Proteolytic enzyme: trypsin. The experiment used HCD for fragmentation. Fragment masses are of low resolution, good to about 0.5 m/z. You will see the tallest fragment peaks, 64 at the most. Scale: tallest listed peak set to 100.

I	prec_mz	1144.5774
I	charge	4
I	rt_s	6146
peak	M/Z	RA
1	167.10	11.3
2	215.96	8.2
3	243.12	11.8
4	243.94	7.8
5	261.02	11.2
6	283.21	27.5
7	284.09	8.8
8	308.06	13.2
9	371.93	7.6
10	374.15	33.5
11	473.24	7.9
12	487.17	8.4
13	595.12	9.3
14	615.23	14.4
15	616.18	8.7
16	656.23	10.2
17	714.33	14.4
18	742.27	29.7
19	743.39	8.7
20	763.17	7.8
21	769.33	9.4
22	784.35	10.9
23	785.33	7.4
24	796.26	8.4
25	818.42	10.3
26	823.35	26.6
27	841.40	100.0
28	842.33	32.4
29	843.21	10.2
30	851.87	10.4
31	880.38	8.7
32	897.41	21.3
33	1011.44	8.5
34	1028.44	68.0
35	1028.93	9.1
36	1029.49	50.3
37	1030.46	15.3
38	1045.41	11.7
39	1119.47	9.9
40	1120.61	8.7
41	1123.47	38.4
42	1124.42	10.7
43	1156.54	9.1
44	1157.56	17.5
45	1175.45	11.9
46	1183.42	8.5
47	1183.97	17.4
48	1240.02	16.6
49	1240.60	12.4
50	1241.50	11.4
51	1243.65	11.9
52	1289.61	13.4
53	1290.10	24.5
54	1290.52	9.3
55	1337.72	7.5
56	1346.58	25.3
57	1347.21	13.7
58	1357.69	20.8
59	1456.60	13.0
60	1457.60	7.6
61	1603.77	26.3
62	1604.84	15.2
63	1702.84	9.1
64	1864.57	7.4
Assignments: 818.42 = y6 | 1028.44 = y8 +PI | 1156.54 = y9 +K | 1243.65 = y10 +S | 1357.69 = y11 +N | 1456.60 = y12 +V | 1603.77 = y13 +F | 1702.84 = y14 +V | 851.87 = y14^2 | 1183.97 = y19^2 | 1240.02 = y20^2 +L | 1290.10 = y21^2 +V | 1346.58 = y22^2 +L | 308.06 = b2 +LH[+57.0215] | 595.12 = b5 +TDA | 742.27 = b6 +F | 371.93 = b6^2 | 841.40 = b7 +V | 1123.47 = b10 +PGQ | 1011.44 = y8-NH3 | 823.35 = b7-H2O | 714.33 = a6 | 1119.47 = y27^3 or y18^2 | 743.39 = b6 13C | 842.33 = b7 13C | 1124.42 = b10 13C | 1457.60 = y12 13C
Assignment: LH[+57.0215]TDAFVPGQPFELQFLVLENEYQVFVNSKPIC[+57.0215]QFAHR (about even, 55%) or [+57.0215]-LHTDAFVPGQPFELQFLVLENEYQVFVNSKPIC[+57.0215]QFAHR (less likely, 15%)